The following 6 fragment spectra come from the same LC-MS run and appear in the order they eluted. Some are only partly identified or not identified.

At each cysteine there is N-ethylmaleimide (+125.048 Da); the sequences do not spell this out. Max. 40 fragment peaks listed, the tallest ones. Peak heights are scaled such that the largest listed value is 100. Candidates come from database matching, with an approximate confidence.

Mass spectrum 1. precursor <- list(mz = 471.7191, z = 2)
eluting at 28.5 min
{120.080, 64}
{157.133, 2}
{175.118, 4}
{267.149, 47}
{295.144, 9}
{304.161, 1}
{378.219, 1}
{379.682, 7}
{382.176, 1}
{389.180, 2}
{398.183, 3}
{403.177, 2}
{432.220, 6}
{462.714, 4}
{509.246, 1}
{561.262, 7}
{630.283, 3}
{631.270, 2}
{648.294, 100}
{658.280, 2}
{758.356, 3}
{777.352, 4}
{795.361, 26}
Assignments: y1 175.12; y2 304.16; y3 432.22; y4 561.26; y5 648.29; y6 795.36; y6++ 398.18; b2 295.14; b3 382.18; y5-H2O 630.28; y5-NH3 631.27; y6-H2O 777.35; y6-H2O++ 389.18; a2 267.15; parent-H2O++ 462.71; Imm-F 120.08
Candidate sequences:
- FFSEQER (high)
Elemental formula: C42H59N11O14
Explained intensity: 94%
Neutral mass: 941.424 Da
Residues whose order the peaks leave open: none

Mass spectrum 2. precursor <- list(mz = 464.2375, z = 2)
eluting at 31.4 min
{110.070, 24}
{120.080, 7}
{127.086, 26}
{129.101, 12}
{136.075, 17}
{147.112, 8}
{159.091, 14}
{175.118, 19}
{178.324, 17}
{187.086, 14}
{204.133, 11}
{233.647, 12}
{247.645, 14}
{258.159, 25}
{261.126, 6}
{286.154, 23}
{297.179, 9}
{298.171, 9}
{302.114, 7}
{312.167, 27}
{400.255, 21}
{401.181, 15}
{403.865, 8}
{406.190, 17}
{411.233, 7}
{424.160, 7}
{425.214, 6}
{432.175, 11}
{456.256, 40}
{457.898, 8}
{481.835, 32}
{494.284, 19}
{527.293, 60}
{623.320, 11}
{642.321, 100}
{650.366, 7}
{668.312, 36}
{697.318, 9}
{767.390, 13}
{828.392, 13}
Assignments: y1 175.12; y4 456.26; y5 527.29; y6 642.32; y7 828.39; b2 286.15; b3 401.18; y7-NH3++ 406.19; a2 258.16; internal WD 302.11; Imm-W 159.09
Candidate sequences:
- VWDAPPSR (fairly high)
Elemental formula: C42H62N12O12
Explained intensity: 45%
Protein match: Conserved oligomeric Golgi complex subunit 1 (FGENESH: predicted gene_7.288, A0A0K3CHF3)
Residues: 334-341
Neutral mass: 926.460 Da
Residues whose order the peaks leave open: P5-S7

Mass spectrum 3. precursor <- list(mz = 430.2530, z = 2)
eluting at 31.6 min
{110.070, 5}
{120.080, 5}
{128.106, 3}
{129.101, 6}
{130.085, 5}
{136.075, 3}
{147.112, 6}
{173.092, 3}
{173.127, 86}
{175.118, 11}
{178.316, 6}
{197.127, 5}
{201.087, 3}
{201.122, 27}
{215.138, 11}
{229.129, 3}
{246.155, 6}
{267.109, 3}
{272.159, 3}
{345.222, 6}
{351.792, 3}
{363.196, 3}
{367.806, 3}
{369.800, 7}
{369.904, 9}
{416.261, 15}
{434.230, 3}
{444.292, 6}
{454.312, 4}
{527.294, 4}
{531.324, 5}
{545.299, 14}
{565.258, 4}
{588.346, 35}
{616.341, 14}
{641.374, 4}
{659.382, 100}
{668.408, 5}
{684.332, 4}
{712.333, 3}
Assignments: y1 175.12; y2 246.16; y3 345.22; y4 444.29; y5 531.32; y6 588.35; y7 659.38; b2 201.12; b3 272.16; y2-NH3 229.13; y7-H2O 641.37; a2 173.13
Candidate sequences:
- SLAGSVVAR (high)
Elemental formula: C36H66N12O12
Explained intensity: 65%
Neutral mass: 858.491 Da
Residues whose order the peaks leave open: S1-L2

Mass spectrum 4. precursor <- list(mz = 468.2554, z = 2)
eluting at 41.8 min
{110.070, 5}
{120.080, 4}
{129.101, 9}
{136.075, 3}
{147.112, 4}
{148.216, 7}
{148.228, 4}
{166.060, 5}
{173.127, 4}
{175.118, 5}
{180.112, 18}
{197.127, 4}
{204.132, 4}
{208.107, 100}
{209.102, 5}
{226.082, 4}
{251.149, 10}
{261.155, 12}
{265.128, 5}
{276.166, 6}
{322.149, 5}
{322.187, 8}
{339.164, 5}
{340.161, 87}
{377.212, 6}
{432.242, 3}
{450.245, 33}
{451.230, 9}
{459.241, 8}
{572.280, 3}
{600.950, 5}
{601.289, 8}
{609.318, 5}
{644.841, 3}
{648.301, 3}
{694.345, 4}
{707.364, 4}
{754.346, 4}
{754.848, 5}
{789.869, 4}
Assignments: no assignments
Candidate sequences: unidentified
Neutral mass: 934.496 Da

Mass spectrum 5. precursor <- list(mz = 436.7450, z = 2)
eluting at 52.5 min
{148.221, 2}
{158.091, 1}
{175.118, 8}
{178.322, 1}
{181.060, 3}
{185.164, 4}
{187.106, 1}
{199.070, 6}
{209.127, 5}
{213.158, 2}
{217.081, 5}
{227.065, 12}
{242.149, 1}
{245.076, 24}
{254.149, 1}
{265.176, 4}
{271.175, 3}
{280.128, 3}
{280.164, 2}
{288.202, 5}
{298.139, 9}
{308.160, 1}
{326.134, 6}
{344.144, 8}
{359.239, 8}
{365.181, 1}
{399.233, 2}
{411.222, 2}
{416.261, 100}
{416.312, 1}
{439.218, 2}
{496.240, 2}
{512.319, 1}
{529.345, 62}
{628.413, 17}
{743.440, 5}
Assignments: y1 175.12; y2 288.20; y3 359.24; y4 416.26; y5 529.35; y5++ 265.18; y6 628.41; y7 743.44; b2 245.08; b3 344.14; y1-NH3 158.09; y2-NH3 271.18; y4-NH3 399.23; y5-NH3 512.32; b2-H2O 227.07; b3-H2O 326.13; b4-H2O 439.22; b5-H2O 496.24; a2 217.08; internal VL-CO 185.16; internal VL 213.16; internal LGA 242.15
Candidate sequences:
- EDVLGALR (high)
Elemental formula: C37H65N11O13
Explained intensity: 88%
Neutral mass: 871.475 Da
Residues whose order the peaks leave open: none

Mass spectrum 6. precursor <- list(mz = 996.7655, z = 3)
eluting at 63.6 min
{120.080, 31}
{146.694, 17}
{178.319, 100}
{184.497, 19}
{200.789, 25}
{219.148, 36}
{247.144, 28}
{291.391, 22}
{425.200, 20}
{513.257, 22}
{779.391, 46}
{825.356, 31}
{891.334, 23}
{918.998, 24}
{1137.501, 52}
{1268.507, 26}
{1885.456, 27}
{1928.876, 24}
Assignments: y3 425.20; y7 779.39; y10 1137.50; b2 247.14; b15++ 825.36; a2 219.15; Imm-F 120.08
Candidate sequences:
- FVFPDRPSDDTADDAAMNDEPSGLYDK (low)
Neutral mass: 2987.275 Da

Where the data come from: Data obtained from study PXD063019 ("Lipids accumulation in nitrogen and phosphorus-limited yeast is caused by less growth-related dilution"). Species listed for the study: Yarrowia lipolytica and Rhodotorula toruloides. Experimental condition: strain: IFO0880; material: cells; method: label-free data-dependent acquisition, Orbitrap Fusion Lumos. Digested with trypsin. Fragmentation was carried out by HCD.